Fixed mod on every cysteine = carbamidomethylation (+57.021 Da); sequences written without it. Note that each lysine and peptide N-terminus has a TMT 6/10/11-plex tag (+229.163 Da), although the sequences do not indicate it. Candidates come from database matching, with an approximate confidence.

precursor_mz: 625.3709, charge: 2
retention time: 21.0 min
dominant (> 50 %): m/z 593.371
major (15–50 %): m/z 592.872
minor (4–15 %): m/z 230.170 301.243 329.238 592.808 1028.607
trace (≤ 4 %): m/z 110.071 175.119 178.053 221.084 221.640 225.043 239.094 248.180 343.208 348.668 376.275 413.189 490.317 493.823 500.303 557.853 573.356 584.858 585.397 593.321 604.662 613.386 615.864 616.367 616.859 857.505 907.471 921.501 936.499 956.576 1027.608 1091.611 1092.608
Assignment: VGNIM[+15.9949]NK [0.90]
PTMs: oxidation on M5 | Monoisotopic mass: 1248.7266 Da | Precursor error: +0.5 ppm | Explained intensity: 63% | Backbone bonds with an ion: 5 of 6 | From protein: Arylsulfatase (E8L03_07205, A0ABX6NNJ0) | Species: Oceanidesulfovibrio marinus | Residues whose order the peaks leave open: G2-N3
Matched peaks: 593.371 precursor-CH4SO 2+; 230.170 whole tag; 329.238 b1; 301.243 a1; 857.505 y6-CH4SO; 376.275 y1; 616.859 precursor-NH3 2+; 616.367 precursor-H2O 2+; 500.303 b3; 573.356 y3-CH4SO; 490.317 y2; 613.386 b4; 921.501 y6

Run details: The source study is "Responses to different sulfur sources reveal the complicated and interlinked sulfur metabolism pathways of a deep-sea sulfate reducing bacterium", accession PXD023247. The analysed material came from Oceanidesulfovibrio marinus. The sample: run type: fraction series; strain: CS1; material: cells. Protease: trypsin. Note that the data were acquired on Q Exactive Plus with HCD fragmentation.